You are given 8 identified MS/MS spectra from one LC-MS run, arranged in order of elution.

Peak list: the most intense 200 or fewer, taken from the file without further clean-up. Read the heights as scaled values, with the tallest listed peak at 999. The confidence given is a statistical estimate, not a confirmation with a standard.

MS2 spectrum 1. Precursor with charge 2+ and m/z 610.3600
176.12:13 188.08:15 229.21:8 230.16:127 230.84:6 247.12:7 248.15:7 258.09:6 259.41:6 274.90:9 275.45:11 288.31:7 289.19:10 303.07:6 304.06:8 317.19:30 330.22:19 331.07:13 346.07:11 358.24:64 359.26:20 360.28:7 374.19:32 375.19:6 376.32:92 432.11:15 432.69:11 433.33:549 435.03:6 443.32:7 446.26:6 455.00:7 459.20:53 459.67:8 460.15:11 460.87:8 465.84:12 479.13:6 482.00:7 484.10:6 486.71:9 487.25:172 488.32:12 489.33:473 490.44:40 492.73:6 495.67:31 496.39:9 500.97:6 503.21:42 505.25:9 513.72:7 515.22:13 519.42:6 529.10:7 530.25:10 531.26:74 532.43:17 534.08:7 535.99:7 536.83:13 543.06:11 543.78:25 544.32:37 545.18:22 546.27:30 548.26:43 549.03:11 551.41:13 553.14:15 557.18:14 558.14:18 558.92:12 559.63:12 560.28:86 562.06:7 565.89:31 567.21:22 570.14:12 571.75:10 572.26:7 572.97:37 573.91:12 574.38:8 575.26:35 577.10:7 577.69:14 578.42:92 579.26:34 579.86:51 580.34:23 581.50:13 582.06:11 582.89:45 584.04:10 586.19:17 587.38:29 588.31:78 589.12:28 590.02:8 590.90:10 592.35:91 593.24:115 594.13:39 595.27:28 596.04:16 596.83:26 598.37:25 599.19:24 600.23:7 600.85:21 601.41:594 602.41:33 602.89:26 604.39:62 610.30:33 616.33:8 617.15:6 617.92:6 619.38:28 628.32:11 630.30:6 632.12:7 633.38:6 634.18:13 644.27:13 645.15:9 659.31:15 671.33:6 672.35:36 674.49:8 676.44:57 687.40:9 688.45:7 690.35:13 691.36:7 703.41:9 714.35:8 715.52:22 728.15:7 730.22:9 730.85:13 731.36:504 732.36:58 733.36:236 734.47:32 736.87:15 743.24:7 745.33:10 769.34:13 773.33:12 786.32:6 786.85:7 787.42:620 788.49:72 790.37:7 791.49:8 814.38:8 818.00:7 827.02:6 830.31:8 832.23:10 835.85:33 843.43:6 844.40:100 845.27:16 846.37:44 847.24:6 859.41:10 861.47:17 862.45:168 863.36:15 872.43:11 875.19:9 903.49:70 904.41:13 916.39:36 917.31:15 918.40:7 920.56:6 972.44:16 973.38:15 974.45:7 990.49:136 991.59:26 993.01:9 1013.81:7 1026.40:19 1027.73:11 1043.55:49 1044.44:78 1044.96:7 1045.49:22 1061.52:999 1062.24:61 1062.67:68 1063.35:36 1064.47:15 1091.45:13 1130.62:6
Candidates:
- (tmt)-SGIGGADGK(tmt) | 0.99
Species: Escherichia coli
Peak labels: 787.42 is b_7 | 433.33 is y_2 | 733.36 is y_6 | 487.25 is b_3 | 844.40 is b_8 | 376.32 is y_1 | 531.26 is y_3-NH3 | 788.49 is b_7 isotope | 903.49 is y_8 | 676.44 is y_5 | 548.26 is y_3 | 544.32 is b_4 | 672.35 is b_6 | 374.19 is b_2 | 734.47 is y_6 isotope | 317.19 is b_1 | 619.38 is y_4 | 532.43 is y_3-NH3 isotope | 845.27 is b_8 isotope | 904.41 is y_8 isotope | 488.32 is b_3 isotope | 375.19 is b_2 isotope

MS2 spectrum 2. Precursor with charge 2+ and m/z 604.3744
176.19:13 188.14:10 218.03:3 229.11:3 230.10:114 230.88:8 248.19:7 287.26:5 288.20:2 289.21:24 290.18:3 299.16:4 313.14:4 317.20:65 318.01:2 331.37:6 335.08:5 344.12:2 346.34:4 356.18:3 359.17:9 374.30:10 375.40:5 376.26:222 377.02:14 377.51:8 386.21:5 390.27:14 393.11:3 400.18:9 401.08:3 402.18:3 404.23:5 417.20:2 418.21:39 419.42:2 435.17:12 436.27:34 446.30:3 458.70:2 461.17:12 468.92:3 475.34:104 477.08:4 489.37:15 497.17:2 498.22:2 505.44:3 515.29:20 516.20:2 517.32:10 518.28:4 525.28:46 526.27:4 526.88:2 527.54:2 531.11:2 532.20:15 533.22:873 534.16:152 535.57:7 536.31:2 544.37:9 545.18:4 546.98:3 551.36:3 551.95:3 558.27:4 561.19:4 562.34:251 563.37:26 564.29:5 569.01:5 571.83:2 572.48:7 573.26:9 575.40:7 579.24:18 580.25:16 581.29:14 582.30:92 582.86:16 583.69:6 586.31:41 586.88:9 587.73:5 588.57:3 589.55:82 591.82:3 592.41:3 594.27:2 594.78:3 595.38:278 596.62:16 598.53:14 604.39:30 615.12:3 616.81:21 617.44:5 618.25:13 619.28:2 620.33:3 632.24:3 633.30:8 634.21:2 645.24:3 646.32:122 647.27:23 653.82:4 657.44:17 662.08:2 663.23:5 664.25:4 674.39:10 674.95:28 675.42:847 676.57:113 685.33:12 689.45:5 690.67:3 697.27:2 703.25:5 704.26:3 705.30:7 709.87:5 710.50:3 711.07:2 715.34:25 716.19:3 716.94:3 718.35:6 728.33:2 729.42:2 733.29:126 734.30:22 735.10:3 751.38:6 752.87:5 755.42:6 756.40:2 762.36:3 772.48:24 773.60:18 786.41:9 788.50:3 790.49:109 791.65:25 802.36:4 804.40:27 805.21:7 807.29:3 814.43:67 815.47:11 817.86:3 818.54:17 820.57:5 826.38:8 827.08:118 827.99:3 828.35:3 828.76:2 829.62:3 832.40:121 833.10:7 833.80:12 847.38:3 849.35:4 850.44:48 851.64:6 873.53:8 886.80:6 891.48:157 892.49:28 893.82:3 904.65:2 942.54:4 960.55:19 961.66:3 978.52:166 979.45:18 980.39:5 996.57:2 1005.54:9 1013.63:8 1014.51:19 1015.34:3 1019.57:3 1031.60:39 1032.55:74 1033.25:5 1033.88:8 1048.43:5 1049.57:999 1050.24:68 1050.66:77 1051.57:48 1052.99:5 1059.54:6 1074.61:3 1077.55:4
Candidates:
- (tmt)-STDISVK(tmt) | 0.99
Species: Escherichia coli
Peak labels: 533.22 is b_3 | 675.42 is y_4 | 595.38 is p-H2O^2+ | 562.34 is y_3 | 376.26 is y_1 | 891.48 is y_6 | 534.16 is b_3 isotope | 733.29 is b_5 | 646.32 is b_4 | 832.40 is b_6 | 676.57 is y_4 isotope | 790.49 is y_5 | 475.34 is y_2 | 814.43 is b_6-H2O | 317.20 is b_1 | 418.21 is b_2 | 892.49 is y_6 isotope | 804.40 is a_6 | 563.37 is y_3 isotope | 715.34 is b_5-H2O | 791.65 is y_5 isotope | 772.48 is y_5-H2O | 289.21 is a_1 | 647.27 is b_4 isotope | 734.30 is b_5 isotope | 515.29 is b_3-H2O | 815.47 is b_6-H2O isotope | 716.19 is b_5-H2O isotope | 516.20 is b_3-H2O isotope

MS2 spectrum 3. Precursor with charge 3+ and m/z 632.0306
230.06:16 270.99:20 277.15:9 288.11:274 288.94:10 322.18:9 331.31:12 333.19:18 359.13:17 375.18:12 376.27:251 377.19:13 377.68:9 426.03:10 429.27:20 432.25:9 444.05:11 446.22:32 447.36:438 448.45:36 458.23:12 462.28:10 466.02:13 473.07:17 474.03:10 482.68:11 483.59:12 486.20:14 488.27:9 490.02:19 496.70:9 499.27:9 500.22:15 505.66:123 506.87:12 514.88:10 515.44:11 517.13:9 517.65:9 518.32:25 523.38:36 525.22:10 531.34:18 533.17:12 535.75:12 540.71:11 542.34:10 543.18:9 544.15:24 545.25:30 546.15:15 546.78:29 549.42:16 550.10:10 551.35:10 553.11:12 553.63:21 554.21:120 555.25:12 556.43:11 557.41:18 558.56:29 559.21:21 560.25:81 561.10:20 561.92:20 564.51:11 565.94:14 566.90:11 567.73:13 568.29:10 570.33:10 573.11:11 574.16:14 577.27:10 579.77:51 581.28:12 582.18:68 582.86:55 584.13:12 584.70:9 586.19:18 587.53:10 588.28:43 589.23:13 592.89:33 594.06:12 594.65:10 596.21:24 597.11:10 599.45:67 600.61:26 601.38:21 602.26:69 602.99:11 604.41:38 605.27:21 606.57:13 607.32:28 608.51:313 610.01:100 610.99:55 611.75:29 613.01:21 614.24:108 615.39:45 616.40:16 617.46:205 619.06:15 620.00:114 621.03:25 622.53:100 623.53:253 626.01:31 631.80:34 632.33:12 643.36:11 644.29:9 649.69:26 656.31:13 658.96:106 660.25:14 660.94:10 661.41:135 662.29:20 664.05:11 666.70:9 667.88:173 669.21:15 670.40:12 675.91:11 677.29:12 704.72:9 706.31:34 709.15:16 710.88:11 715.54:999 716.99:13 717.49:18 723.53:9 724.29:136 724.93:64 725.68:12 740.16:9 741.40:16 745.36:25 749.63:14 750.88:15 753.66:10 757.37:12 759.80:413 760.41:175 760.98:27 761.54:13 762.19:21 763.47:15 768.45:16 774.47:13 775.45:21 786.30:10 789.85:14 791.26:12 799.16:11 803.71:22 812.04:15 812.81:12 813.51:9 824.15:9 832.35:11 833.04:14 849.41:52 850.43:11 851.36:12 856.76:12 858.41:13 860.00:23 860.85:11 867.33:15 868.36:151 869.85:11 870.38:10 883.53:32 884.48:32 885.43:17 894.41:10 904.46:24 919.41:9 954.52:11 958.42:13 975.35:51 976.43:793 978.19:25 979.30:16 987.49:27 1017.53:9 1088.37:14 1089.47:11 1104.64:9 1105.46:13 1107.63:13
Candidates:
- (tmt)-GFEQASPSTVTLAK(tmt) | 0.90
Species: Escherichia coli
Peak labels: 715.54 is b_12-H2O^2+ | 447.36 is y_2 | 759.80 is b_13^2+ | 608.51 is b_10-H2O^2+ | 376.27 is y_1 | 617.46 is b_10^2+ | 760.41 is y_5 | 667.88 is b_11^2+ | 724.29 is b_12^2+ | 661.41 is y_4 | 658.96 is b_11-H2O^2+ | 560.25 is y_3 | 849.41 is b_6 | 448.45 is y_2 isotope | 523.38 is y_8^2+ | 545.25 is b_3-H2O | 745.36 is b_5-NH3 | 429.27 is y_2-H2O | 662.29 is y_4 isotope | 561.10 is y_3 isotope | 377.19 is y_1 isotope | 850.43 is b_6 isotope

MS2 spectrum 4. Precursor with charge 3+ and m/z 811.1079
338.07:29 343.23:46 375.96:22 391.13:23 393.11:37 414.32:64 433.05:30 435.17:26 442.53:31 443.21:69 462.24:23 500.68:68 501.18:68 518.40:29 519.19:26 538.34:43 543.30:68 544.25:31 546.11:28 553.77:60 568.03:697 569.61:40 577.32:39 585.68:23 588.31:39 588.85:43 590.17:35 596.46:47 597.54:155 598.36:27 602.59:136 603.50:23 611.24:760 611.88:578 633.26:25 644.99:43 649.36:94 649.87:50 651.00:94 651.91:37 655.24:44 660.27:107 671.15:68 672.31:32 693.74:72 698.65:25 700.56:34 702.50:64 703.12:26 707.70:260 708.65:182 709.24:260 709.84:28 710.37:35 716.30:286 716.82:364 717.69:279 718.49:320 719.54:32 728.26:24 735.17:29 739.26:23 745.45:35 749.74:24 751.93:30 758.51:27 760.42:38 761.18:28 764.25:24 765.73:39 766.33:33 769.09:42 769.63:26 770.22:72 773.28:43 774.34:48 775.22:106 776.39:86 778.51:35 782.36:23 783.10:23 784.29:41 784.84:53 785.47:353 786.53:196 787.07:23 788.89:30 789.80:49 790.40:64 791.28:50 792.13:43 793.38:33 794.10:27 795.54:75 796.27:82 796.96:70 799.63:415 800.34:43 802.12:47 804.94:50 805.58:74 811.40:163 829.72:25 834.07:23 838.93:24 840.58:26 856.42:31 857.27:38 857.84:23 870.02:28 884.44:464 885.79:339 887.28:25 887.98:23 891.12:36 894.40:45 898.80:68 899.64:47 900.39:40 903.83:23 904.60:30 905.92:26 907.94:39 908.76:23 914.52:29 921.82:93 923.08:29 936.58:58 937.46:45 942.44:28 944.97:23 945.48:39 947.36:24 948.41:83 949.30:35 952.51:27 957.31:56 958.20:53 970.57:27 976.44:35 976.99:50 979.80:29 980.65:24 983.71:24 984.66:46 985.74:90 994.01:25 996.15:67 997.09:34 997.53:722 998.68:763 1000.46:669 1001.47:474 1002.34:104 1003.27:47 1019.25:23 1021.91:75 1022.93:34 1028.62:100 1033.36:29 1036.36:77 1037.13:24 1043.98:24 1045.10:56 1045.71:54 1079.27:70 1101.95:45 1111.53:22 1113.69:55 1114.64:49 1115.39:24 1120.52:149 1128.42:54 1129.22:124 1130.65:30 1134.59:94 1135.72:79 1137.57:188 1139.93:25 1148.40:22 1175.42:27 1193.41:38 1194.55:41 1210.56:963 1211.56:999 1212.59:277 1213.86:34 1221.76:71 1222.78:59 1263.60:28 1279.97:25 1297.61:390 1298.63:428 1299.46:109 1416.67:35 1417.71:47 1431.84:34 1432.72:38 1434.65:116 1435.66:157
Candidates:
- (tmt)-IAEQNVIHSPLPQGQQWTR | 0.99
Species: Escherichia coli
Peak labels: 1210.56 is y_10 | 611.24 is b_9^2+ | 997.53 is b_7 | 568.03 is b_8^2+ | 1000.46 is y_8 | 1001.47 is y_8 isotope | 884.44 is b_6 | 1297.61 is y_11 | 716.82 is b_11^2+ | 785.47 is b_5 | 786.53 is b_5 isotope | 1120.52 is b_18-NH3^2+ or b_18-H2O^2+ | 1129.22 is b_18^2+ | 1434.65 is y_12 | 660.27 is b_10^2+ | 775.22 is y_6 | 1134.59 is b_8 | 649.36 is y_11^2+ | 651.00 is b_10-H2O^2+ | 921.82 is b_15^2+ | 985.74 is b_16^2+ | 1135.72 is b_8 isotope | 543.30 is b_3 | 414.32 is b_2 | 343.23 is b_1 | 1431.84 is b_11 | 544.25 is b_3 isotope | 462.24 is y_3

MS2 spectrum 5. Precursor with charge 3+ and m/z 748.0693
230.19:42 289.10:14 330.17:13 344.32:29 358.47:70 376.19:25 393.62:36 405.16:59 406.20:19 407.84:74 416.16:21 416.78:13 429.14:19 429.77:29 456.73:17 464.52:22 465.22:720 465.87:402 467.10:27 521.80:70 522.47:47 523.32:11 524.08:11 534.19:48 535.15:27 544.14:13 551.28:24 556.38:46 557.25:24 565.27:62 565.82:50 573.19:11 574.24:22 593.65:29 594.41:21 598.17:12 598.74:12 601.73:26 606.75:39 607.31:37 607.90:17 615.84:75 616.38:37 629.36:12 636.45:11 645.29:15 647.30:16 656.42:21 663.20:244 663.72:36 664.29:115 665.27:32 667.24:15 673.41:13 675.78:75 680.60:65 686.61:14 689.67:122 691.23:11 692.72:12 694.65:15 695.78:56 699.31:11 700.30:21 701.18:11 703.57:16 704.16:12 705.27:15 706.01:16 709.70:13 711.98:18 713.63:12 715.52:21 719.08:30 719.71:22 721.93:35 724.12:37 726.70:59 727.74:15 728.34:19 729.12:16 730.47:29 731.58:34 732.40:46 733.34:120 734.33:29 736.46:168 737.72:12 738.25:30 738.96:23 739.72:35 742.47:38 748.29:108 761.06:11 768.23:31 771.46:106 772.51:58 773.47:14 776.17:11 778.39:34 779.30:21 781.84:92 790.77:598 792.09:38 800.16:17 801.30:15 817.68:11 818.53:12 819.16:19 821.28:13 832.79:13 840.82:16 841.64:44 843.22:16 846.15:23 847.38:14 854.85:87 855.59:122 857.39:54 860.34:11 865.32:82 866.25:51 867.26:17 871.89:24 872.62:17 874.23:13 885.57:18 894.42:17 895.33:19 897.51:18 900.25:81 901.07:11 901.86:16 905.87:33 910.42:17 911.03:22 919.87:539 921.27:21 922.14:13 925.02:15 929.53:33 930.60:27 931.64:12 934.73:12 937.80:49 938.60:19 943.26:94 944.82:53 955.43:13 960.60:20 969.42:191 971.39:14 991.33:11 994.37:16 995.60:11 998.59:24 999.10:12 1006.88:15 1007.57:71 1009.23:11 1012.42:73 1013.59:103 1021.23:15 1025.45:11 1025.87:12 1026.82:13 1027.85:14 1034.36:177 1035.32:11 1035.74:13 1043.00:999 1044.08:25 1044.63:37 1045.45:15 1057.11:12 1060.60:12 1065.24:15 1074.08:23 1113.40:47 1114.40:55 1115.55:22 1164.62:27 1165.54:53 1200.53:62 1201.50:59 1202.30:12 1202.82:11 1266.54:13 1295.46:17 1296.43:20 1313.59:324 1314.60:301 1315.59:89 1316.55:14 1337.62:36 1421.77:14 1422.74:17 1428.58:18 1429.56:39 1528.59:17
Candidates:
- (tmt)-QK(tmt)VDLSTFSDEEVMR | 0.99
Species: Escherichia coli
Peak labels: 465.22 is b_4^2+ | 790.77 is b_10^2+ | 919.87 is b_12^2+ | 1313.59 is y_11 | 1314.60 is y_11 isotope | 663.20 is y_5 | 969.42 is b_13^2+ | 1034.36 is b_14^2+ | 689.67 is b_8^2+ | 733.34 is b_9^2+ | 943.26 is y_14^2+ | 781.84 is b_10-H2O^2+ or b_10-NH3^2+ | 854.85 is b_11^2+ | 865.32 is y_7 | 1012.42 is y_8 | 1200.53 is y_10 | 1201.50 is y_10 isotope | 405.16 is y_3 | 866.25 is y_7 isotope | 534.19 is y_4 | 1113.40 is y_9 | 778.39 is y_6 | 929.53 is b_4 | 779.30 is y_6 isotope | 715.52 is b_2 | 406.20 is y_3 isotope

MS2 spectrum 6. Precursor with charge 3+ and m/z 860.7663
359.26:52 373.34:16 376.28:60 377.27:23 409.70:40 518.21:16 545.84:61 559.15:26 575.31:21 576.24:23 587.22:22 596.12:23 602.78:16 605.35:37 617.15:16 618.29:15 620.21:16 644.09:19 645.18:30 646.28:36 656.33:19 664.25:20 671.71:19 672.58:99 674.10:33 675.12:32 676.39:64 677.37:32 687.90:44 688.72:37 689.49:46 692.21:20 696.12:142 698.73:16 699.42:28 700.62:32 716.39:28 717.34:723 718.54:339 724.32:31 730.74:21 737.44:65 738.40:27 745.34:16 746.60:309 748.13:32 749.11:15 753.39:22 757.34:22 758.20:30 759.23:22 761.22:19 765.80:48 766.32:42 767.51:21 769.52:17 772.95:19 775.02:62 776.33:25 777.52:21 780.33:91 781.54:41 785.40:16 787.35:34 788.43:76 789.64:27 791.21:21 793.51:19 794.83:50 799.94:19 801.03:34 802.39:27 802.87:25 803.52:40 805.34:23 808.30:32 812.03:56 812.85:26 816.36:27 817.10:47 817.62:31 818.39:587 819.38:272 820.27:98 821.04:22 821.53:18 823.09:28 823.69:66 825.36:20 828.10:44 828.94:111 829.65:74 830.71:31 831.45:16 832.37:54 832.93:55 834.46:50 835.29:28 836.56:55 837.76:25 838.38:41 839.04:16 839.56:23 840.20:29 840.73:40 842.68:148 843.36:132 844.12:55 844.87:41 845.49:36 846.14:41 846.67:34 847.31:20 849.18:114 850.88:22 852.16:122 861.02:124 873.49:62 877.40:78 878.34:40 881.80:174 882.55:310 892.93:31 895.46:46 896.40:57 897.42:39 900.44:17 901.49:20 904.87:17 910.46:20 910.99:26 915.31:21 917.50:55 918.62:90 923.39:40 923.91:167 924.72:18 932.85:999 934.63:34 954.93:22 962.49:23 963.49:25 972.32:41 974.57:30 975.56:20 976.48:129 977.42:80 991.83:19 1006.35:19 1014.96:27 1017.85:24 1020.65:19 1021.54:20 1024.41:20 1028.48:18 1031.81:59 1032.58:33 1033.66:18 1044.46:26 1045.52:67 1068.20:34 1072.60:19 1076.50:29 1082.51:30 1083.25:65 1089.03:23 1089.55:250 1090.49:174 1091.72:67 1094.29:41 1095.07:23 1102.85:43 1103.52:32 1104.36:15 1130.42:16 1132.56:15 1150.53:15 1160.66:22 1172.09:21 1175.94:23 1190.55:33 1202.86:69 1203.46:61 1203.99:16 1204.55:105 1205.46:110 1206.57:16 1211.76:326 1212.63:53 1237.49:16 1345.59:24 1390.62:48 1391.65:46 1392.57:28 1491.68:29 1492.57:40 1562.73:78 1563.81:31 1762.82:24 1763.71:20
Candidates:
- (tmt)-C(cam)SQSGQVLDWTGDVTPEDK(tmt) | 0.99
Species: Escherichia coli
Peak labels: 932.85 is b_15^2+ | 717.34 is y_4 | 818.39 is y_5 | 746.60 is y_11^2+ or b_11^2+ | 819.38 is y_5 isotope | 1089.55 is y_8 or b_8 | 881.80 is b_14^2+ | 923.91 is b_15-H2O^2+ or b_15-NH3^2+ | 696.12 is b_10^2+ | 843.36 is y_13-H2O^2+ | 976.48 is b_7 | 852.16 is y_13^2+ | 1204.55 is b_9 | 977.42 is b_7 isotope | 877.40 is b_6 | 376.28 is y_1 | 917.50 is y_6 | 1390.62 is b_10 | 1391.65 is b_10 isotope | 878.34 is b_6 isotope | 605.35 is b_3 | 1190.55 is y_9 | 1762.82 is b_14 | 692.21 is b_4 | 1763.71 is b_14 isotope

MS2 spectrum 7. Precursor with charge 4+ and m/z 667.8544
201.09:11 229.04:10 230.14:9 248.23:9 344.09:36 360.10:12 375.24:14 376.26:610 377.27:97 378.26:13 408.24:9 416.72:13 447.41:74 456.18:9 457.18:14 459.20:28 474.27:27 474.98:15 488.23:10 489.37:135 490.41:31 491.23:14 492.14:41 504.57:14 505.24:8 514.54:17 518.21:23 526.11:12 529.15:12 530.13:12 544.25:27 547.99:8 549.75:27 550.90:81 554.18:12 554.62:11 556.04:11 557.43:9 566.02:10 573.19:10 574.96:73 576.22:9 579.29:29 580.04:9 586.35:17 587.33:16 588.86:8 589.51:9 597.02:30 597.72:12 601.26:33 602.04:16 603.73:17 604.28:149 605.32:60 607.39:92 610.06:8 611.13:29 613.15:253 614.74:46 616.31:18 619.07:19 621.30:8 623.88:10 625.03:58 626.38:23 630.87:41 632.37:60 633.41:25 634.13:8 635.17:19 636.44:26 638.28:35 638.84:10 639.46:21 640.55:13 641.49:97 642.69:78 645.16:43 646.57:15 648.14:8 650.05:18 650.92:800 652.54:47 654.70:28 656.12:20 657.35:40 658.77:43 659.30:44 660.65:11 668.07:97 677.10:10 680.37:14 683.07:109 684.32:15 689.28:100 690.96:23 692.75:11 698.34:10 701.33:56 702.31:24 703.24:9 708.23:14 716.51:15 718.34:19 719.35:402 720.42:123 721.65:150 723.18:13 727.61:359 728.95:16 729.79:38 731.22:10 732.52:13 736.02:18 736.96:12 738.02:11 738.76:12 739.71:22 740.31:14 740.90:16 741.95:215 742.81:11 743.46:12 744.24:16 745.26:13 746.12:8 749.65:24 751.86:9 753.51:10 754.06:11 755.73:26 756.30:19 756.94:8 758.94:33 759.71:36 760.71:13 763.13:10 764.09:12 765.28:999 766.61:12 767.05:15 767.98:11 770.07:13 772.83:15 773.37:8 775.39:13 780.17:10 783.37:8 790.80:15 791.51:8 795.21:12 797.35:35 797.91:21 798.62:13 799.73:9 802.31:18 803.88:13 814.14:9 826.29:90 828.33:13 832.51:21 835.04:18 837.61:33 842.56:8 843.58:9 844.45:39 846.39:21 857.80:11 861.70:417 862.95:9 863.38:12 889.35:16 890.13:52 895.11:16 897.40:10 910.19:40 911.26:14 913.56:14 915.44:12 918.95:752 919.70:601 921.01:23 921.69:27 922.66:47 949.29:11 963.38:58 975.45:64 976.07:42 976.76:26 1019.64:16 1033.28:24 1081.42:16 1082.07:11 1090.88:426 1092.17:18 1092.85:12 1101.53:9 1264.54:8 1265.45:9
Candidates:
- (tmt)-VLESAIANAEHNDGADIDDLK(tmt) | 0.99
Species: Escherichia coli
Peak labels: 918.95 is b_16^2+ | 376.26 is y_1 | 1090.88 is b_19^2+ | 861.70 is b_15^2+ | 719.35 is y_4 | 721.65 is y_11^2+ | 604.28 is y_3 | 489.37 is y_2 | 720.42 is y_4 isotope | 683.07 is b_11^2+ | 377.27 is y_1 isotope | 826.29 is b_14^2+ | 975.45 is b_17^2+ | 797.35 is b_13^2+ | 490.41 is y_2 isotope | 832.51 is y_5

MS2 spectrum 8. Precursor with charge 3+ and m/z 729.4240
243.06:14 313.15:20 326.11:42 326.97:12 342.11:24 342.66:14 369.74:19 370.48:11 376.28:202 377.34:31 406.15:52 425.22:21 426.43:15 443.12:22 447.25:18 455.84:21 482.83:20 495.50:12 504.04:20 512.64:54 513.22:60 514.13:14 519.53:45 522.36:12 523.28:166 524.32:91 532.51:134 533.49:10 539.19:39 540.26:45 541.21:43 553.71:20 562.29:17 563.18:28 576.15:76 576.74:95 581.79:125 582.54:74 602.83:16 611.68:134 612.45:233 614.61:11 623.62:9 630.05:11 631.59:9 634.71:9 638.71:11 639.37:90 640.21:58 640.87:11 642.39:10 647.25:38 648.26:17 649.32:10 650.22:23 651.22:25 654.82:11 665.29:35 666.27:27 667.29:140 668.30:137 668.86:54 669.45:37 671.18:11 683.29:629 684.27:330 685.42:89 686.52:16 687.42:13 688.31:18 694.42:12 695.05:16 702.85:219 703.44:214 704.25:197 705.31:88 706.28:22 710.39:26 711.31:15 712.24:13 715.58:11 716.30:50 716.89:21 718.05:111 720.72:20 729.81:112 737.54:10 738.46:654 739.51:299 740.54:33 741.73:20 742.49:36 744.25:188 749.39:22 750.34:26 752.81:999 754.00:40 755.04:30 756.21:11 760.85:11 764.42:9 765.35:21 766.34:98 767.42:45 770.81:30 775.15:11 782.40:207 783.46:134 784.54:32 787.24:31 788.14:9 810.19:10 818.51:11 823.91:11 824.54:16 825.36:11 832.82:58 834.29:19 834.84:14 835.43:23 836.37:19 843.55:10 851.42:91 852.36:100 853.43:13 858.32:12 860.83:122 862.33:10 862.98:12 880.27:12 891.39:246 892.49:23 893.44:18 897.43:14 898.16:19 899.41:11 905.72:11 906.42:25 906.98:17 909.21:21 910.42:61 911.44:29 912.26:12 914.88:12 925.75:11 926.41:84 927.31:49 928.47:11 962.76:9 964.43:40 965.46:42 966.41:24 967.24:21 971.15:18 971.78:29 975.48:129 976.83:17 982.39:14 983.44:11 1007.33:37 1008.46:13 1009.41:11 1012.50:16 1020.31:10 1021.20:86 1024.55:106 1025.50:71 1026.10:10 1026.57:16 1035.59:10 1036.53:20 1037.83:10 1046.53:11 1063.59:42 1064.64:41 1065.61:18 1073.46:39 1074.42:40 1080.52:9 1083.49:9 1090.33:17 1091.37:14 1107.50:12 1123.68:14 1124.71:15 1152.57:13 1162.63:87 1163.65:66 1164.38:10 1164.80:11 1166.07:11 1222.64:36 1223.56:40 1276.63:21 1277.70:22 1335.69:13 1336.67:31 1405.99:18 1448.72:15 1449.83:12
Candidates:
- (tmt)-VNPVVPEVVNQVC(cam)FK(tmt) | 0.99
Species: Escherichia coli
Peak labels: 752.81 is b_12^2+ | 738.46 is b_5 | 683.29 is y_3 | 684.27 is y_3 isotope | 739.51 is b_5 isotope | 702.85 is b_11^2+ | 782.40 is y_4 | 376.28 is y_1 | 523.28 is y_2 | 667.29 is y_9-H2O^2+ | 532.51 is b_8^2+ | 783.46 is y_4 isotope | 611.68 is y_8^2+ | 581.79 is b_9^2+ | 1024.55 is y_6 | 639.37 is b_4 | 1162.63 is b_9 | 1025.50 is y_6 isotope | 1163.65 is b_9 isotope | 910.42 is y_5 | 540.26 is b_3 | 1063.59 is b_8 | 1222.64 is y_8 | 377.34 is y_1 isotope | 911.44 is y_5 isotope | 835.43 is b_6 | 425.22 is b_2-H2O | 1276.63 is b_10

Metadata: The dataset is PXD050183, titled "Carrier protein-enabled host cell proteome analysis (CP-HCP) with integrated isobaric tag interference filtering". The biological material was derived from Escherichia coli. The study tests how a high-abundance recombinant protein (BSA) interferes with quantification of E. coli host cell proteins in TMT-multiplexed carrier-proteome experiments. It compares MS2 and MS3 (SPS with real-time search) acquisition methods and introduces an interference detection channel to flag co-isolation and co-fragmentation. Recorded for this sample: strain: DH5-alpha; material: cell lysate digest; medium: LB broth. The digest was prepared with trypsin. Recorded with CID fragmentation (instrument: Orbitrap Fusion). Fragment masses are of low resolution, good to about 0.5 m/z.